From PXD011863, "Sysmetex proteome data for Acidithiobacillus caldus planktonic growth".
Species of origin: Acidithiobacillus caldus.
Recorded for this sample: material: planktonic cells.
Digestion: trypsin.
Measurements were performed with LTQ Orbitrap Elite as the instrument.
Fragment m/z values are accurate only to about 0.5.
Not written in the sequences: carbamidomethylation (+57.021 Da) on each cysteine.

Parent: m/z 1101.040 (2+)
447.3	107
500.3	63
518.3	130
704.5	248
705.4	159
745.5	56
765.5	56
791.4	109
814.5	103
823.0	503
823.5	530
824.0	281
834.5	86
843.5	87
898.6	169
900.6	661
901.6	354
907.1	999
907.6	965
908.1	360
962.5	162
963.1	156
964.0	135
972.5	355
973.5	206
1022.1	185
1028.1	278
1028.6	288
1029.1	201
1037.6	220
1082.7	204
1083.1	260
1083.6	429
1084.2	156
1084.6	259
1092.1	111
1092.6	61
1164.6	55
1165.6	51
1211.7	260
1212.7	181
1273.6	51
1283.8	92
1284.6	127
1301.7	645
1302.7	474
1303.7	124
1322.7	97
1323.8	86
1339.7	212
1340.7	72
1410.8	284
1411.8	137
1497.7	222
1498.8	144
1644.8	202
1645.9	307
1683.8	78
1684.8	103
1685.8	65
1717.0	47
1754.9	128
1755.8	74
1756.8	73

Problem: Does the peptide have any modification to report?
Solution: Modifications to report: none.

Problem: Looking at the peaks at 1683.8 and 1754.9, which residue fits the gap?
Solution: gap=71.1; residue=alanine (A); residue mass=71.0

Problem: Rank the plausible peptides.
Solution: {"SATEPAPHAQSSHPVWATAQK": "99%"}

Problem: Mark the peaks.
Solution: 907.1 is y17 2+, 900.6 is y8, 1301.7 is b13, 823.0 is y15 2+, 1302.7 is b13 isotope, 972.5 is b10-H2O, 901.6 is y8 isotope, 1410.8 is y13, 1028.1 is b20 2+, 1211.7 is y11, 704.5 is y6, 1497.7 is b15, 1037.6 is y9, 1339.7 is y12, 1644.8 is y15, 1022.1 is y19 2+, 1212.7 is y11 isotope, 962.5 is a10 or y18-H2O 2+, 1498.8 is b15 isotope, 1411.8 is y13 isotope, 518.3 is y5, 1754.9 is b17, 1284.6 is b13-NH3, 1092.1 is parent-H2O 2+, 791.4 is b8, 447.3 is y4, 1322.7 is y12-NH3, 1323.8 is y12-NH3 isotope, 834.5 is a9, 1683.8 is b16, 1755.8 is b17 isotope, 1340.7 is y12 isotope, 500.3 is y5-H2O, 765.5 is y14-H2O 2+, 1164.6 is b12, 1165.6 is b12 isotope, 1273.6 is a13

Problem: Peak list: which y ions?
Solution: y4, y5, y6, y8, y9, y11, y12, y13, y15, y17 and y19.

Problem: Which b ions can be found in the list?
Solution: b8, b12, b13, b15, b16, b17 and b20.